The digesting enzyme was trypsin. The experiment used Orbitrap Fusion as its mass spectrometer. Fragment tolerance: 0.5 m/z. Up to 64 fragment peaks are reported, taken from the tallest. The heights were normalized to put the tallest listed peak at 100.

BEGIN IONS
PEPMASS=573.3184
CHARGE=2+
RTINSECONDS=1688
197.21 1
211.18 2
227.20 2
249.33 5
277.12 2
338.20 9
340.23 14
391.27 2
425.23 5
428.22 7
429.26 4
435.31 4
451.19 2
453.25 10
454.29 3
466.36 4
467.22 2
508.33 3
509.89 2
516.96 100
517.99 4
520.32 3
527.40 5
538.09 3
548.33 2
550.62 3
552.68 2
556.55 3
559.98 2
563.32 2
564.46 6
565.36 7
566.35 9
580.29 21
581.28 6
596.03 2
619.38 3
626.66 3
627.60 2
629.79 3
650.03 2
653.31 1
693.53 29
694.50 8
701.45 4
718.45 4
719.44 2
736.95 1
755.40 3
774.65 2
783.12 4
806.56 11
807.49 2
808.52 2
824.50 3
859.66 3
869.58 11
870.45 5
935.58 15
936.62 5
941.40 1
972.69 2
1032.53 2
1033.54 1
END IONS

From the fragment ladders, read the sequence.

At charge 2+, a precursor m/z of 573.3184 gives a neutral mass of 1144.622 Da.

y ladder as read from the C-terminus, with water plus a proton (19.018) as the base:
y2 338.20: +319.18 = a gap, perhaps R + Y
y3 466.36: +128.16 = K/Q
y4 580.29: +113.93 = N
y5 693.53: +113.24 = L/I
y6 806.56: +113.03 = L/I
y7 935.58: +129.02 = E
y8 1032.53: +96.95 = P
From the end of the y ladder to the whole peptide (MH+): 113.10 = L/I

b-ion ladder, read starting at the N-terminus, from a single proton (1.007):
b2 211.18: +210.17 = a gap, perhaps L/I + P
b3 340.23: +129.05 = E
b4 453.25: +113.02 = L/I
b5 566.35: +113.10 = L/I

Together the steps give LPELLN(K/Q)<319.18>, with each open stretch written as its mass. L is written for L/I.

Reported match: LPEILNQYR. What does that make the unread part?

319.18: YR, 319.164 by calculation
Its calculated mass is 1144.624 Da, and the precursor gives 1144.622.

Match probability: 99%
Fragment annotation: y2 = 338.20; y3 = 466.36; y4 = 580.29; y5 = 693.53; y6 = 806.56; y7 = 935.58; y8 = 1032.53; y8++ = 516.96; b2 = 211.18; b3 = 340.23; b4 = 453.25; b5 = 566.35; b4-H2O = 435.31; b5-H2O = 548.33; prec-H2O++ = 564.46; b4 isotope = 454.29; y3 isotope = 467.22; y4 isotope = 581.28; y5 isotope = 694.50; y6 isotope = 807.49; y7 isotope = 936.62; y8 isotope = 1033.54